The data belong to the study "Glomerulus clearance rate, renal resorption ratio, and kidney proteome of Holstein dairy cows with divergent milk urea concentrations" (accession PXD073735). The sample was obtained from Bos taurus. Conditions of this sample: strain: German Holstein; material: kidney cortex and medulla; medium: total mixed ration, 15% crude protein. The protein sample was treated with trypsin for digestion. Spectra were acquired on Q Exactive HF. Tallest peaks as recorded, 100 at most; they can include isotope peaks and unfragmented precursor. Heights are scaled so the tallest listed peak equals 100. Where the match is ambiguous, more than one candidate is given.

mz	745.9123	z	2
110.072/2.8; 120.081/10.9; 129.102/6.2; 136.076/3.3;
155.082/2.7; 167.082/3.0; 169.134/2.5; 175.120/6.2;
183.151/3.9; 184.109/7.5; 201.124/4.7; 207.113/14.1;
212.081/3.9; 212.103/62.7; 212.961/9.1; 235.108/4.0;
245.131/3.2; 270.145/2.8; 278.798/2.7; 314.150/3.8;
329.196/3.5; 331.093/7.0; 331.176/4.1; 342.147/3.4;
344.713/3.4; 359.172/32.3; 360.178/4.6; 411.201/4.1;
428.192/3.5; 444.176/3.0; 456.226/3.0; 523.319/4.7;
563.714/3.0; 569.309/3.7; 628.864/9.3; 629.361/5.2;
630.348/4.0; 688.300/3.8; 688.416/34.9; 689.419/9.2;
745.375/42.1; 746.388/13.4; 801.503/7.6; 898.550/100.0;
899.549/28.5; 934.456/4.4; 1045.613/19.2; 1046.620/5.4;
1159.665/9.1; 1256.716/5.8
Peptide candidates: {"SFPNFPIPGVLFR": "confident"}
Calculated mass: 1489.8082 Da
Explained intensity: 74%
Protein: Adenine phosphoribosyltransferase (APRT, Q56JW4)
Protein's organism: Bos taurus
Neutral mass: 1489.810 Da
Assigned peaks: y8 = 898.550, int PN = 212.103, y6 = 688.416, int FPN = 359.172, y8 isotope = 899.549, y9 = 1045.613, a2 = 207.113, imm(F) = 120.081, y11 2+ = 628.864, y6 isotope = 689.419, y10 = 1159.665, y7 = 801.503, int PN-CO = 184.109, y1 = 175.120, y11 = 1256.716, y9 isotope = 1046.620, y11 2+ isotope = 629.361, y9 2+ = 523.319, int FPN isotope = 360.178, b2 = 235.108, b3-H2O = 314.150, int PNFPI = 569.309, b4-H2O = 428.192, y6 2+ = 344.713, int FP = 245.131, int PNFP = 456.226, int PG = 155.082